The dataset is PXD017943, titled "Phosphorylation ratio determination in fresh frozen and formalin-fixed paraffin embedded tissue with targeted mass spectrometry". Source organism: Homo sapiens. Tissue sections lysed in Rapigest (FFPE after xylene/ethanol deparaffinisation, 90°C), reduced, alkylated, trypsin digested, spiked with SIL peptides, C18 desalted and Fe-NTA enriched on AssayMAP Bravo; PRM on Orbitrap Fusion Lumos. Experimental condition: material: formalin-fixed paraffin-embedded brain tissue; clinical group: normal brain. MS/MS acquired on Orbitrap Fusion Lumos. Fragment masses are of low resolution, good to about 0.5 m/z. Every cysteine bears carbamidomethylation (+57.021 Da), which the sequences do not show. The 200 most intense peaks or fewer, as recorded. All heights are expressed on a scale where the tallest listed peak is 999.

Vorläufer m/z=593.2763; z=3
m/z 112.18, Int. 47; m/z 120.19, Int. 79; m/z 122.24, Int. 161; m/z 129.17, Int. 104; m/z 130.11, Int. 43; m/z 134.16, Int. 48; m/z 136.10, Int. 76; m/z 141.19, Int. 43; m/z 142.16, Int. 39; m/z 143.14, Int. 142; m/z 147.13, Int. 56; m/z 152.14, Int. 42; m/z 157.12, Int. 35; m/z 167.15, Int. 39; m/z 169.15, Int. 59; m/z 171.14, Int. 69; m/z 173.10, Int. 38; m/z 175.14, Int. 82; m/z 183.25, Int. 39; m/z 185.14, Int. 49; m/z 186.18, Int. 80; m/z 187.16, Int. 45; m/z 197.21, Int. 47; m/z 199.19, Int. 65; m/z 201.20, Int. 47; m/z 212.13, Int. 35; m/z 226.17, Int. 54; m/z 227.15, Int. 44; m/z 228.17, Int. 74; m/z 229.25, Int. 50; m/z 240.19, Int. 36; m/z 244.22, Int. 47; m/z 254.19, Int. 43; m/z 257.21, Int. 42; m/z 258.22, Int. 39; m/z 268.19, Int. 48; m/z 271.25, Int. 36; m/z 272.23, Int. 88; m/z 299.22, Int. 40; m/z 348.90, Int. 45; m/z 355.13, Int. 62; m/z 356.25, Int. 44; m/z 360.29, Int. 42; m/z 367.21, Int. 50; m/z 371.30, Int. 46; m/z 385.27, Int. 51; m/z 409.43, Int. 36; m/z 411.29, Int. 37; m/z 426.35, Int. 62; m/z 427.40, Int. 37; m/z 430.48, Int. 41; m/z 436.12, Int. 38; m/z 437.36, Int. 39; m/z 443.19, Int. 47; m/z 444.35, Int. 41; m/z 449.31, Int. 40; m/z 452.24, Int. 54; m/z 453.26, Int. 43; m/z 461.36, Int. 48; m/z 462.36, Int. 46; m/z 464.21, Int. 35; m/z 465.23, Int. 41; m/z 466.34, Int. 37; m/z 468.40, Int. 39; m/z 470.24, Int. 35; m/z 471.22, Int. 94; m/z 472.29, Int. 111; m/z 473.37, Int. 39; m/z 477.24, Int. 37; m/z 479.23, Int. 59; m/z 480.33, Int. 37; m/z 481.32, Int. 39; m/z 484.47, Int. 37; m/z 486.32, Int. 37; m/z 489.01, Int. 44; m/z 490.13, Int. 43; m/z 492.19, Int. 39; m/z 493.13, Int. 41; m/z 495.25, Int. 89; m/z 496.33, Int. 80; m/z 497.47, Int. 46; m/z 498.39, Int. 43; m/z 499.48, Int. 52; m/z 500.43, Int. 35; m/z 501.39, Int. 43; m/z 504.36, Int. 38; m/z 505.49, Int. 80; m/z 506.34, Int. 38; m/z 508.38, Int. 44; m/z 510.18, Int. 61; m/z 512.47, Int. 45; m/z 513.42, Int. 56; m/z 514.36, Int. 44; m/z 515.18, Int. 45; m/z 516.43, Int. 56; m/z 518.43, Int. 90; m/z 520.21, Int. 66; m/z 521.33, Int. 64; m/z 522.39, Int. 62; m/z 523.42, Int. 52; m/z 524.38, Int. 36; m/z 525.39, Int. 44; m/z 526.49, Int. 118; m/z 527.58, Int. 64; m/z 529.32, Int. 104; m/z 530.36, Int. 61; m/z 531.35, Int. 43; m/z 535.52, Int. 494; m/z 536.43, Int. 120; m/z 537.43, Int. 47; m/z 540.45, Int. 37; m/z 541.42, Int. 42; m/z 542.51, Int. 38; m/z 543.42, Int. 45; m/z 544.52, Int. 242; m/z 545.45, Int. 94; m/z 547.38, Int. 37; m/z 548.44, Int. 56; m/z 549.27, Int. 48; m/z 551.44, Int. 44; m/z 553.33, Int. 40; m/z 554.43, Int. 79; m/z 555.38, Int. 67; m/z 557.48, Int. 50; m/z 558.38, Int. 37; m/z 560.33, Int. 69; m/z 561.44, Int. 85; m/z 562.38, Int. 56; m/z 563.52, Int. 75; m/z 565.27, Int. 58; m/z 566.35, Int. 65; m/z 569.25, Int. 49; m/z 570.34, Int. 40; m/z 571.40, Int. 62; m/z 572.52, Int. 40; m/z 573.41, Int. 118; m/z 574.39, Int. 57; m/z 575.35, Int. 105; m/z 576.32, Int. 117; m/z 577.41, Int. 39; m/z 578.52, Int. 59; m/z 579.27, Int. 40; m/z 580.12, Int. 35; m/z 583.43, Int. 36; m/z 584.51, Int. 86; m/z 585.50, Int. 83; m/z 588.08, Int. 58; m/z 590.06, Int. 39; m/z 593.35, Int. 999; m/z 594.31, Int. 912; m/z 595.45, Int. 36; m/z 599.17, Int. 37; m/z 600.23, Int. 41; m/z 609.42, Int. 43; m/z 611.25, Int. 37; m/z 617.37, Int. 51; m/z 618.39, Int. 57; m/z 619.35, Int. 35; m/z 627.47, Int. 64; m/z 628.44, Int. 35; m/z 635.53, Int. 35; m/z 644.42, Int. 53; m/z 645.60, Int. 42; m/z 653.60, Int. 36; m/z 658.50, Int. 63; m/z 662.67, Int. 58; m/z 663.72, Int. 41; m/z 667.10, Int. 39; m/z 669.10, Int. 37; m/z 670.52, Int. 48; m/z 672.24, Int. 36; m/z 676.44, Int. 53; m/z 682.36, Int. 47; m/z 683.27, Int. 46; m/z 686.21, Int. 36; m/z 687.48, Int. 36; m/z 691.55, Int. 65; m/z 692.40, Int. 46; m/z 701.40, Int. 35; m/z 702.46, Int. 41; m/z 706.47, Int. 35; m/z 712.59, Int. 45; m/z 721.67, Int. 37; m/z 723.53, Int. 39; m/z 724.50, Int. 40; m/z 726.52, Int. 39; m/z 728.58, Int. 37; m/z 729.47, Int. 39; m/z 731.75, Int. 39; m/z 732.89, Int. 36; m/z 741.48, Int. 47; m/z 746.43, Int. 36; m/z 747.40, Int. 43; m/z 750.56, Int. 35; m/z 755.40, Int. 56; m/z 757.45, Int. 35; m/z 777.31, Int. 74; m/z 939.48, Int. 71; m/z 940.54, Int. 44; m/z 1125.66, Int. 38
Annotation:
m/z 175.14: y1 +R
m/z 272.23: y2 +P
m/z 385.27: y3 +L
m/z 472.29: y4 +S
m/z 573.41: y5 +T
m/z 644.42: y6 +A
m/z 676.44: y13²⁺
m/z 171.14: b2 +GL
m/z 228.17: b3 +G
m/z 299.22: b4 +A
m/z 1125.66: y11-H3PO4
m/z 473.37: y4 M+1
m/z 574.39: y5 M+1
Proposed peptides:
1. GLGAGAGAGEES[+79.9663]PATSLPR - almost certain, 99%
Theoretical neutral mass: 1776.8044 Da
Precursor error: +1.5 ppm
Explained intensity: 7%
Cleavages seen: 10 of 18
Organism: Homo sapiens
Precursor neutral mass: 1776.807 Da
Stretches of unproven order: G1-L2, G5-A6, G7-P13